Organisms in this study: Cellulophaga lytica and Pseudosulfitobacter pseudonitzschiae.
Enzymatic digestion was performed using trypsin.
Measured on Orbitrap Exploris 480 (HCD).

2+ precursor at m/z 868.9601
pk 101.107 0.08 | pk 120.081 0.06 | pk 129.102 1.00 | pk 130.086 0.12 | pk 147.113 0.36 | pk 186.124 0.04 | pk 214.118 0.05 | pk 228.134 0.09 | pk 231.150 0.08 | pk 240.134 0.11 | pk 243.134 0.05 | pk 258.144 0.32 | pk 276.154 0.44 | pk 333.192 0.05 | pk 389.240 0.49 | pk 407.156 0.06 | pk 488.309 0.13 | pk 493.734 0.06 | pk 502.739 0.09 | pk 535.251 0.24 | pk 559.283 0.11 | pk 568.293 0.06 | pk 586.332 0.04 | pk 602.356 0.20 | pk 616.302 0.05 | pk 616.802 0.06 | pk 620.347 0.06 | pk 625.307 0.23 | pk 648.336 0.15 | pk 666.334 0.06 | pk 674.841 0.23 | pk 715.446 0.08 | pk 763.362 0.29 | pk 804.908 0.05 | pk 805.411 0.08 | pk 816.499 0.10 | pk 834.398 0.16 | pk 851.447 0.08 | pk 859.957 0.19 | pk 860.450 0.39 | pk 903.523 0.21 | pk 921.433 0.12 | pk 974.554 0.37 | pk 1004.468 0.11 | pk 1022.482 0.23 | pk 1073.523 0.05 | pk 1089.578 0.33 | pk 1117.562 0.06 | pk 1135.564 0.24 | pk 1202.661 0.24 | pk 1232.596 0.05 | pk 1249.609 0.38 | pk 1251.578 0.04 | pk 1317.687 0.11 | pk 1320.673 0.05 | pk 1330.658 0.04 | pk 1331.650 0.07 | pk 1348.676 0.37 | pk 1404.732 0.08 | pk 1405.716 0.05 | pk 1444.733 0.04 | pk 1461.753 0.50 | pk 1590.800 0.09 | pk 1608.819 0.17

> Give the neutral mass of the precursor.
That works out to 1735.906 Da: (m/z − 1.00728) × 2.

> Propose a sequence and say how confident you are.
KFGSDLDASTLNVIEK (almost certain, 99%)

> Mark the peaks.
mz,ion
101.11,a1
120.08,F immonium
129.10,y1-H2O
130.09,y1-NH3
147.11,y1
186.12,int. NV-CO
214.12,int. NV
228.13,int. LN
243.13,int. IE
258.14,y2-H2O
276.15,y2
333.19,b3
389.24,y3
407.16,int. FGSD
488.31,y4
502.74,b10-H2O(2+)
535.25,b5
559.28,b11-H2O(2+)
568.29,b11(2+)
602.36,y5
616.30,b12-H2O(2+)
616.80,b12-NH3(2+)
625.31,b12(2+)
648.34,b6
666.33,b13-NH3(2+)
674.84,b13(2+)
763.36,b7
804.91,y15(2+)
805.41,y15(2+) isotope
834.40,b8
859.96,prec-H2O(2+)
860.45,prec-NH3(2+)
903.52,y8
921.43,b9
974.55,y9
1004.47,b10-H2O
1022.48,b10
1089.58,y10
1117.56,b11-H2O
1135.56,b11
1202.66,y11
1249.61,b12
1317.69,y12
1320.67,a13
1330.66,b13-H2O
1331.65,b13-NH3
1348.68,b13
1404.73,y13
1444.73,b14-NH3
1461.75,b14
1590.80,b15
1608.82,y15

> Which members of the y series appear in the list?
y1, y2, y3, y4, y5, y8, y9, y10, y11, y12, y13 and y15.